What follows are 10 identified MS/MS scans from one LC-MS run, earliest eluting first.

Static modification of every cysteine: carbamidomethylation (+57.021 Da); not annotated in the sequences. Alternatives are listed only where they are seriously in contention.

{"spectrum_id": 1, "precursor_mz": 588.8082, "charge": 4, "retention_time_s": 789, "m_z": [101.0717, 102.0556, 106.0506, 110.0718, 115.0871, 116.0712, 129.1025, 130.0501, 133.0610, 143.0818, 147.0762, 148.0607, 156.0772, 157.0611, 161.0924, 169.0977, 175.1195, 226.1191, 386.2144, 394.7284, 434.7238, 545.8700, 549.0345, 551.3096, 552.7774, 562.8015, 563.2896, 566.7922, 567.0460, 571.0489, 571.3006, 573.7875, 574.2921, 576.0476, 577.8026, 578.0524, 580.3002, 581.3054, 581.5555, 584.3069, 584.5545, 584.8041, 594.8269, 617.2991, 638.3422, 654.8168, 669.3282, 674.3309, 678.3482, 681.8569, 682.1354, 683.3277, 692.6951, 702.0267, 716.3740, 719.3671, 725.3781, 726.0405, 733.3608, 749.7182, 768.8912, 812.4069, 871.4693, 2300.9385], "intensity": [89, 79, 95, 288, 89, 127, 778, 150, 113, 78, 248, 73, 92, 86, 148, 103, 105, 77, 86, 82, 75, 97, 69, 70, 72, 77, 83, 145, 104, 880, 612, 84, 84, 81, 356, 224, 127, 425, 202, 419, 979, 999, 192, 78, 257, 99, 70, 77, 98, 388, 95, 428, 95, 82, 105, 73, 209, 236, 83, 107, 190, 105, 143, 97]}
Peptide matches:
  KRRSGGSSSSSSSGGVTTRARAAAA | probable
Ions assigned: y2-H2O = 143.0818; y2 = 161.0924; y12^2 = 551.3096; b12-H2O^2 = 573.7875; b12-H2O^2 13C = 574.2921; precursor-H2O^4 = 584.3069; precursor-NH3^4 = 584.5545; precursor-NH3^4 13C = 584.8041; y13^2 = 594.8269; b13-H2O^2 = 617.2991; y14^2 = 638.3422; b14^2 = 654.8168; y15^2 = 681.8569; b15^2 = 683.3277; y16-H2O^2 = 716.3740; y16^2 = 725.3781; y17^2 = 768.8912; y18^2 = 812.4069; y9-NH3 = 871.4693

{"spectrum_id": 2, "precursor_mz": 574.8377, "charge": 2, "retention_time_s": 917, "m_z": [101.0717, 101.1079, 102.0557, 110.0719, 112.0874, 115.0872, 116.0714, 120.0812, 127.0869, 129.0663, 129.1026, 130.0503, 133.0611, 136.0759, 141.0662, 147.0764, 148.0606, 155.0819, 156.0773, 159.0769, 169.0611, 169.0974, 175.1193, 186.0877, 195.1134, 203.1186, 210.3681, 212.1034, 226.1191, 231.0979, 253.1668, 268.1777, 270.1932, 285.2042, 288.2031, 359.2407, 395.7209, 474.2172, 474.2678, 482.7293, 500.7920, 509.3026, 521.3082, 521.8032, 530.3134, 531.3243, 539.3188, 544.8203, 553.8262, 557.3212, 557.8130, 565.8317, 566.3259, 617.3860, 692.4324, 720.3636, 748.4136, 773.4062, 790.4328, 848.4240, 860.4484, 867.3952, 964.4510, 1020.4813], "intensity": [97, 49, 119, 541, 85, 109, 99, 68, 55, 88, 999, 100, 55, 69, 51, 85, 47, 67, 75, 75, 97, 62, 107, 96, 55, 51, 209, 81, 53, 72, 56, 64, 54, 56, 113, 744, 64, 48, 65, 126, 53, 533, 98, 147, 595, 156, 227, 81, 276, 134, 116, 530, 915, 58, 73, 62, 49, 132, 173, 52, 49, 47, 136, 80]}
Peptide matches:
  KRFSRDLRA | secure
Ions assigned: a1 = 101.1079; immonium R-NH3 = 112.0874; immonium F = 120.0812; b2-NH3 = 268.1777; b2 = 285.2042; y3 = 359.2407; b6^2 = 395.7209; y4 = 474.2678; b8-H2O^2 = 521.3082; b8-NH3^2 = 521.8032; b8^2 = 530.3134; precursor-H2O^2 = 565.8317; precursor-NH3^2 = 566.3259; b6-NH3 = 773.4062; b6 = 790.4328

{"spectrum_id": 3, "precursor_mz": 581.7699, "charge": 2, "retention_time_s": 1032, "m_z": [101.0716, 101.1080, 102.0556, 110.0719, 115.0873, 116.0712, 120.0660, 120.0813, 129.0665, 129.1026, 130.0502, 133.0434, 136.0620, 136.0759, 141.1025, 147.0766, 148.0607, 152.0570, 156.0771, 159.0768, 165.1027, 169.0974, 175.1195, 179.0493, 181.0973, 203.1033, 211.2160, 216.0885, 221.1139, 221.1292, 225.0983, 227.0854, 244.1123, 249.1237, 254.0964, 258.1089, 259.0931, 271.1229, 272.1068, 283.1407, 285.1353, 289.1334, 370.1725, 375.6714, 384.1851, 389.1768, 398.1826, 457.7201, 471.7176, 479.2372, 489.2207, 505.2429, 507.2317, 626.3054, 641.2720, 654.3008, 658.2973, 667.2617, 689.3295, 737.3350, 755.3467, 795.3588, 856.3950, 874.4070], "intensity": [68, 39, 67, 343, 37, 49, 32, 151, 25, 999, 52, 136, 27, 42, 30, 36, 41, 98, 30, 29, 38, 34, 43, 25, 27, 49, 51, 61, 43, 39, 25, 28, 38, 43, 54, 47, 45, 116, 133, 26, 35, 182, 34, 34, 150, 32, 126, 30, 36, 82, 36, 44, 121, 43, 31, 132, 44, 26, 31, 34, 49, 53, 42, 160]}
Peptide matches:
  KCPANSHFTT | secure
Ions assigned: a1 = 101.1080; y1-H2O = 102.0556; immonium H = 110.0719; y1 = 120.0660; immonium F = 120.0813; immonium C(cam) = 133.0434; y2-H2O = 203.1033; y2 = 221.1139; b2-H2O = 271.1229; b2-NH3 = 272.1068; PAN internal = 283.1407; b2 = 289.1334; PANS internal = 370.1725; y7^2 = 389.1768; b7^2 = 398.1826; b8^2 = 471.7176; y4 = 505.2429; PANSH internal = 507.2317; b6-NH3 = 641.2720; PANSHF internal = 654.3008; b6 = 658.2973; b7 = 795.3588; y8-H2O = 856.3950; y8 = 874.4070

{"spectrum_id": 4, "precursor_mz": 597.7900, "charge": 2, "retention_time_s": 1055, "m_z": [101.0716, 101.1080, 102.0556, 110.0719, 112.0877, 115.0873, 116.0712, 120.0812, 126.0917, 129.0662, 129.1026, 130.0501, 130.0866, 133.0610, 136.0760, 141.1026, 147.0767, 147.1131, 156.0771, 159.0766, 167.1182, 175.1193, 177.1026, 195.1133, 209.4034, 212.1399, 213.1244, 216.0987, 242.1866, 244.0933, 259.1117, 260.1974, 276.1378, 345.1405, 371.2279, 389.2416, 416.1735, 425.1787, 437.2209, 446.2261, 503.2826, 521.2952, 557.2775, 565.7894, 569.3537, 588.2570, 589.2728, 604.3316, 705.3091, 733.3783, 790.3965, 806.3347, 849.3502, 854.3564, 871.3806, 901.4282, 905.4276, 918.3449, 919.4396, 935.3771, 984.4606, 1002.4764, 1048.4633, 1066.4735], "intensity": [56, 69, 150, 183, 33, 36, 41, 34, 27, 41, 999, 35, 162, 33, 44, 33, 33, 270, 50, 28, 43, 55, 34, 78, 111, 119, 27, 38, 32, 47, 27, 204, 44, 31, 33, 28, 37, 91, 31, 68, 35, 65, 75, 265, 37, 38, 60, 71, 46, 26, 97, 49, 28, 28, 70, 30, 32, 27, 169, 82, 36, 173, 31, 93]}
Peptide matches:
  KM[Oxidation]EGETNELK | secure
Ions assigned: a1 = 101.1080; immonium E = 102.0556; y1-H2O = 129.1026; y1-NH3 = 130.0866; y1 = 147.1131; b2-CH4SO = 212.1399; y2-H2O = 242.1866; b2-NH3 = 259.1117; y2 = 260.1974; b2 = 276.1378; ETN internal = 345.1405; y3-H2O = 371.2279; y3 = 389.2416; y4 = 503.2826; precursor-CH4SO^2 = 565.7894; precursor-NH3^2 = 589.2728; y5 = 604.3316; y6 = 733.3783; y7 = 790.3965; b7 = 806.3347; b8-CH4SO = 871.3806; y8-H2O = 901.4282; b8-NH3 = 918.3449; y8 = 919.4396; b8 = 935.3771; b9-CH4SO = 984.4606; y9-CH4SO = 1002.4764; b9 = 1048.4633; y9 = 1066.4735

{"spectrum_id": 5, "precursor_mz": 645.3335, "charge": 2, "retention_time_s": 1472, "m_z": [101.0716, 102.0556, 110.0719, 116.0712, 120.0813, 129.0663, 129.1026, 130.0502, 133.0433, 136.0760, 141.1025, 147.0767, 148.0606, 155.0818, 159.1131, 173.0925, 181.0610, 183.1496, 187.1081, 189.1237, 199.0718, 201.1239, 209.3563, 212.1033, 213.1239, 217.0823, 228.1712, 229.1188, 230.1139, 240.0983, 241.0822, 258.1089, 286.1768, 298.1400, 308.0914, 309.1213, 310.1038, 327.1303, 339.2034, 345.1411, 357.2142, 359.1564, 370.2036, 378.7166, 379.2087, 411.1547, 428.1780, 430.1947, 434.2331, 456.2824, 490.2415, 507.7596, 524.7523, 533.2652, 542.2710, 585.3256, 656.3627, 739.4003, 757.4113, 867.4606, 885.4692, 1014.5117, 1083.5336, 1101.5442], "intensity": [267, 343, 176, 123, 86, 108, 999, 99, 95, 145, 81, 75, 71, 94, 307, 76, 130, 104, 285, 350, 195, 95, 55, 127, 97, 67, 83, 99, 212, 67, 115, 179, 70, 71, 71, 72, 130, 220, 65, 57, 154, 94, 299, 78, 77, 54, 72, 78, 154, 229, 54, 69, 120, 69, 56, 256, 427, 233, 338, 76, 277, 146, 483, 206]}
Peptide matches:
  KVEVEATQESVA | secure
Ions assigned: immonium Q = 101.0716; immonium E = 102.0556; y2 = 189.1237; b2 = 228.1712; QES-H2O internal = 327.1303; b3-H2O = 339.2034; QES internal = 345.1411; b3 = 357.2142; TQE internal = 359.1564; b7-H2O^2 = 370.2036; b7^2 = 379.2087; EATQ internal = 430.1947; b8-H2O^2 = 434.2331; b4 = 456.2824; b9^2 = 507.7596; b10-H2O^2 = 542.2710; b5 = 585.3256; b6 = 656.3627; b7-H2O = 739.4003; b7 = 757.4113; b8-H2O = 867.4606; b8 = 885.4692; b9 = 1014.5117; b10-H2O = 1083.5336; b10 = 1101.5442

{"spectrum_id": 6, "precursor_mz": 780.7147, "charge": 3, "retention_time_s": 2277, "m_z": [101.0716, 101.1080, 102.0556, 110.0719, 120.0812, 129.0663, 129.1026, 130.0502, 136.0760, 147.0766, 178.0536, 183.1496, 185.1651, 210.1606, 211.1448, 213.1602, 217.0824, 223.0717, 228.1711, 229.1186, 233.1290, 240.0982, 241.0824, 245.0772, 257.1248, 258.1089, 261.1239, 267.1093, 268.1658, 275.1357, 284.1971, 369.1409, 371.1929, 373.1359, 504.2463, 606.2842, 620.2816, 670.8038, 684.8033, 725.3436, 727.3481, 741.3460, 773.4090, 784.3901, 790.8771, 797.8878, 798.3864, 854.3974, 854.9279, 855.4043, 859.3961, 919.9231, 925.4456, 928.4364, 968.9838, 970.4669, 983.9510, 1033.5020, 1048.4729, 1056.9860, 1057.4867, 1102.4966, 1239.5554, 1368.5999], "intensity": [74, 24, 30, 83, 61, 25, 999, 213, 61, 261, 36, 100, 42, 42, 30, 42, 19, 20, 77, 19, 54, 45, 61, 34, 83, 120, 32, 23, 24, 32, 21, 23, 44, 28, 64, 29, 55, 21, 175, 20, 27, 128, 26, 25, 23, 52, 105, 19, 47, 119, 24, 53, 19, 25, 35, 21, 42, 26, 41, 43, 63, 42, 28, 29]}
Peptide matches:
  KVPYPRDTEGWHELIDEQQ | probable
Ions assigned: immonium Q = 101.0716; a1 = 101.1080; immonium E = 102.0556; immonium H = 110.0719; y1-H2O = 129.0663; y1-NH3 = 130.0502; immonium Y = 136.0760; y1 = 147.0766; b2-H2O = 210.1606; b2-NH3 = 211.1448; b2 = 228.1711; y2-H2O = 257.1248; y2-NH3 = 258.1089; y2 = 275.1357; DEQ internal = 373.1359; b12-NH3^2 = 725.3436; b13^2 = 798.3864; b14^2 = 854.9279; b16^2 = 968.9838; b17^2 = 1033.5020; y17-NH3^2 = 1048.4729; y17^2 = 1056.9860; y17^2 13C = 1057.4867

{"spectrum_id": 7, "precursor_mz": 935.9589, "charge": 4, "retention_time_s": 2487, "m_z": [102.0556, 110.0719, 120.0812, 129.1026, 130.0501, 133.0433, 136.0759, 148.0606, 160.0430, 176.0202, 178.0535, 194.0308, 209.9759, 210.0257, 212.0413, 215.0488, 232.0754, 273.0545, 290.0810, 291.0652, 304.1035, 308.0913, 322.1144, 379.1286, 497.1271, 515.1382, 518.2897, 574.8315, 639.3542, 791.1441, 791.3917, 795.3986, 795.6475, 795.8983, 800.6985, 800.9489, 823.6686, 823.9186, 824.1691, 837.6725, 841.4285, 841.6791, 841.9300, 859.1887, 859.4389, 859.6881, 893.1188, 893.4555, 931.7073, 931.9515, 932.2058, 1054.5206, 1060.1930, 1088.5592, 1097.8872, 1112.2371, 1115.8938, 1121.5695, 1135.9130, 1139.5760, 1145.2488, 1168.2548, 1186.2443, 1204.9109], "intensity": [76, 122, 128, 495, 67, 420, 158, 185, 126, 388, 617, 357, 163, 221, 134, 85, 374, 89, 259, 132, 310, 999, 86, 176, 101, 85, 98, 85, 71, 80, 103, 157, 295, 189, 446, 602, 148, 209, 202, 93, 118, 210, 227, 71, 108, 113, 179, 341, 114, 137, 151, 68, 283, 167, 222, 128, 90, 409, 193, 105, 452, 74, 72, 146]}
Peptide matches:
  KGLQSRVHELETYLEEERRAHDATQSNLAACE | probable
Ions assigned: immonium E = 102.0556; immonium H = 110.0719; y1-H2O = 130.0501; immonium C(cam) = 133.0433; immonium Y = 136.0759; y1 = 148.0606; y2-H2O = 290.0810; y2 = 308.0913; y3 = 379.1286; b9^2 = 518.2897; b10^2 = 574.8315; b11^2 = 639.3542; b22^3 = 893.1188; b22^3 13C = 893.4555; precursor-NH3^4 = 931.7073; precursor-NH3^4 13C = 931.9515; precursor-NH3^4 13C2 = 932.2058; b27^3 = 1060.1930; b28^3 = 1097.8872; b29^3 = 1121.5695; b30^3 = 1145.2488; y31^3 = 1204.9109

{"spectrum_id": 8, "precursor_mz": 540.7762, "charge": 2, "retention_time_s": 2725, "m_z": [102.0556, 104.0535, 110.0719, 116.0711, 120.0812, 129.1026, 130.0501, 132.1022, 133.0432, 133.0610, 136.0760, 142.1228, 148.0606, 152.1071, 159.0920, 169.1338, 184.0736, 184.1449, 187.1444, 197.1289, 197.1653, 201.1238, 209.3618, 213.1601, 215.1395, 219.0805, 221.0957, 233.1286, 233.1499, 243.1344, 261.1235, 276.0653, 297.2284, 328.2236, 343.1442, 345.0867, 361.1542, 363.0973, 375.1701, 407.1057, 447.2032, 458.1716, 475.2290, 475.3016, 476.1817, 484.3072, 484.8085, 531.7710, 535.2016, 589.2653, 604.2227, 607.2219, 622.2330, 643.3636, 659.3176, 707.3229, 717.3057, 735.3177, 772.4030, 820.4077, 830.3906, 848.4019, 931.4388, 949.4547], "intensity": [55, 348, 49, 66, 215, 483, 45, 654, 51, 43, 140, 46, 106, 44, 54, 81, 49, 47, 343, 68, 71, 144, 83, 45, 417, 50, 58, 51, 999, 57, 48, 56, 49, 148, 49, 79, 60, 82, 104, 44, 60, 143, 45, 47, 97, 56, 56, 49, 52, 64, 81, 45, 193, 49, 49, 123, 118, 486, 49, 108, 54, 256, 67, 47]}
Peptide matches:
  KMDCSLLTL | secure
Ions assigned: immonium M = 104.0535; y1 = 132.1022; immonium C(cam) = 133.0432; SL internal = 201.1238; y2-H2O = 215.1395; y2 = 233.1499; DC internal = 276.0653; y3-H2O = 328.2236; CSL-H2O internal = 343.1442; DCS-H2O internal = 345.0867; CSL internal = 361.1542; DCS internal = 363.0973; b3 = 375.1701; MDC internal = 407.1057; b8^2 = 475.2290; DCSL internal = 476.1817; precursor-H2O^2 = 531.7710; b4 = 535.2016; b5-H2O = 604.2227; b5 = 622.2330; a6 = 707.3229; b6-H2O = 717.3057; b6 = 735.3177; a7 = 820.4077; b7-H2O = 830.3906; b7 = 848.4019; b8-H2O = 931.4388; b8 = 949.4547

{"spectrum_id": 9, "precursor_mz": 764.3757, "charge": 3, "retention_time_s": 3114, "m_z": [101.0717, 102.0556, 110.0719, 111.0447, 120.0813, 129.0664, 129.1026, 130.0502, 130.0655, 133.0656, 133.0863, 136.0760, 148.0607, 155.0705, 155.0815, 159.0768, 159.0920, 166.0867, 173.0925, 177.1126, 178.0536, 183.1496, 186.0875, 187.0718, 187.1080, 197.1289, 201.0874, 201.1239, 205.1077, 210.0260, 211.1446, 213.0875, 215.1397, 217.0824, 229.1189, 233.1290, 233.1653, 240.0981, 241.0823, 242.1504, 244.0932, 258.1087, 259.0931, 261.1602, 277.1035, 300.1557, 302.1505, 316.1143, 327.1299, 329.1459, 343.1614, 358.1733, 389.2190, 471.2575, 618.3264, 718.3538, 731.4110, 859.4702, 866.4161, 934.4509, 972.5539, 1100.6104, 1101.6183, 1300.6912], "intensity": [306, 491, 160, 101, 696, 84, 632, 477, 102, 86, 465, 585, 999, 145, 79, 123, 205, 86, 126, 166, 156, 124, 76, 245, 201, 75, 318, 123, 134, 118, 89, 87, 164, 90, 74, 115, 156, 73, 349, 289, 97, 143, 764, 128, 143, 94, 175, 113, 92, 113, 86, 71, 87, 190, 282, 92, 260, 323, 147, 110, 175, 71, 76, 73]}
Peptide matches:
  KNDIFLQLQAEQDTLADAEE | secure
Ions assigned: immonium Q = 101.0717; immonium E = 102.0556; immonium F = 120.0813; y1-H2O = 130.0502; y1 = 148.0607; ADA internal = 258.1087; y2-H2O = 259.0931; y2 = 277.1035; LAD internal = 300.1557; DAE internal = 316.1143; QAE internal = 329.1459; NDI internal = 343.1614; b3 = 358.1733; FLQ internal = 389.2190; b4 = 471.2575; b5 = 618.3264; b6 = 731.4110; b7 = 859.4702; b8 = 972.5539; b9 = 1100.6104; b9 13C = 1101.6183; b11 = 1300.6912

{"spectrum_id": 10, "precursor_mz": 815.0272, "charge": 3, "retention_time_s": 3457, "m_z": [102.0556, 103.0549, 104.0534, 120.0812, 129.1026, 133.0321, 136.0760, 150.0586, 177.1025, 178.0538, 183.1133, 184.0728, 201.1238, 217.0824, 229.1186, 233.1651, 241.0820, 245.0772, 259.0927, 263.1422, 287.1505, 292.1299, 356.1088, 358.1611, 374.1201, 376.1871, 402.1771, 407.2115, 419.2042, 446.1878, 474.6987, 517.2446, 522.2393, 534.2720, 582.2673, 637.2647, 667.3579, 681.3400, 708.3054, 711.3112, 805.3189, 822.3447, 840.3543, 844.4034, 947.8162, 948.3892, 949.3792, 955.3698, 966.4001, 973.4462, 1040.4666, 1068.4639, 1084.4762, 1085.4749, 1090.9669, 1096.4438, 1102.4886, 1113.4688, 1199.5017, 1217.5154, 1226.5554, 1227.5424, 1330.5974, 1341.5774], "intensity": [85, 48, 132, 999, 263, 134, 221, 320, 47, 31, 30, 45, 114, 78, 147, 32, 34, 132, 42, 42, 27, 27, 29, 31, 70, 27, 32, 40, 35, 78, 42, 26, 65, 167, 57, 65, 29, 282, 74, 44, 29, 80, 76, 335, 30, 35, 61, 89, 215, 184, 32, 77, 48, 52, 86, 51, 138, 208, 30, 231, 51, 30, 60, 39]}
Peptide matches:
  KMFDDANSGFLDEEYFRDLM | secure
Ions assigned: immonium E = 102.0556; immonium M = 104.0534; immonium F = 120.0812; immonium Y = 136.0760; y1 = 150.0586; LD-CO internal = 201.1238; DE-CO internal = 217.0824; LD internal = 229.1186; EE-H2O internal = 241.0820; DE internal = 245.0772; EE internal = 259.0927; y2 = 263.1422; SGF internal = 292.1299; DEE-H2O internal = 356.1088; LDE internal = 358.1611; DEE internal = 374.1201; FLD internal = 376.1871; b3 = 407.2115; FRD internal = 419.2042; b8-H2O^2 = 446.1878; b9-H2O^2 = 474.6987; y4-NH3 = 517.2446; b4 = 522.2393; y4 = 534.2720; YFRD internal = 582.2673; b5 = 637.2647; y5 = 681.3400; b6 = 708.3054; b7-NH3 = 805.3189; b7 = 822.3447; y6 = 844.4034; b9-H2O = 948.3892; b9-NH3 = 949.3792; b9 = 966.4001; y7 = 973.4462; y8-H2O = 1084.4762; a10 = 1085.4749; b18^2 = 1090.9669; b10-NH3 = 1096.4438; y8 = 1102.4886; b10 = 1113.4688; y9-H2O = 1199.5017; y9 = 1217.5154; b11 = 1226.5554; y10 = 1330.5974; b12 = 1341.5774

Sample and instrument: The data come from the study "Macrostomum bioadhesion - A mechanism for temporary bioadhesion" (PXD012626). The sample was obtained from Macrostomum lignano. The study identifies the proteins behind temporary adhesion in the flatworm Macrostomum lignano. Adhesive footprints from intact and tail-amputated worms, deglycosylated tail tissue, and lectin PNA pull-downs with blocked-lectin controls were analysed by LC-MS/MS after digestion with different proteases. Peptides were generated by digestion with Lys-N. How were the spectra acquired? On Q Exactive, using HCD.